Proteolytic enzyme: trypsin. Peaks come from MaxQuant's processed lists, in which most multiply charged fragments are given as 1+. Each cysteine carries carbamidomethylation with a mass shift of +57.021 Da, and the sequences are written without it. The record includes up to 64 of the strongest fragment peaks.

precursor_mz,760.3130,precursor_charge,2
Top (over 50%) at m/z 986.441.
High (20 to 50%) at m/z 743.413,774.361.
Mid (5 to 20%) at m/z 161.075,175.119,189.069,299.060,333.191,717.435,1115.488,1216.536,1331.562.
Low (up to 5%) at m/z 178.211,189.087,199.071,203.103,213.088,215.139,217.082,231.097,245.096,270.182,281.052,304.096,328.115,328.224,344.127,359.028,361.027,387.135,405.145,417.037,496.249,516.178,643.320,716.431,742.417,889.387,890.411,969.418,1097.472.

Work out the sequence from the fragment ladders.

The 2+ precursor ion, m/z 760.3130, has neutral mass 1518.611 Da.

For the y series, read from the C-terminus and start from water plus a proton (19.018):
y1 175.119: +156.101 = R
y3 333.191: +158.072 = a gap that could be A + S, or G + T
y4 496.249: +163.058 = Y
y5 643.320: +147.071 = F
y6 774.361: +131.041 = M
y7 889.387: +115.026 = D
y8 986.441: +97.054 = P
y9 1115.488: +129.047 = E
y10 1216.536: +101.048 = T
y11 1331.562: +115.026 = D
From the last y ion up to MH+: 188.06 = a gap that could be G + M

b series read N-terminus first; origin at a proton (1.007):
b2 189.069: +188.062 = a gap that could be G + M, or S + T
b3 304.096: +115.027 = D
b4 405.145: +101.049 = T

Reading, N- to C-terminus: [188.062]DTEPDMFY[158.072]R (unresolved stretches are given as masses).

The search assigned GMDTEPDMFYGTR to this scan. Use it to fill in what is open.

- GM: calculated 188.062, observed 188.062
- GT: calculated 158.069, observed 158.072
Calculated mass 1518.612 Da; observed 1518.611 Da.

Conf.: confident
Explained peaks: a2 at 161.075 | y1 at 175.119 | b2 at 189.069 | int DT-CO at 189.087 | int DT-H2O at 199.071 | int TE-CO at 203.103 | int PD at 213.088 | int DT at 217.082 | int TE at 231.097 | b3 at 304.096 | y3 at 333.191 | int PDM at 344.127 | b4-H2O at 387.135 | b4 at 405.145 | y4 at 496.249 | b5-H2O at 516.178 | y5 at 643.320 | y6 at 774.361 | y7 at 889.387 | y8-NH3 at 969.418 | y8 at 986.441 | y9-H2O at 1097.472 | y9 at 1115.488 | y10 at 1216.536 | y11 at 1331.562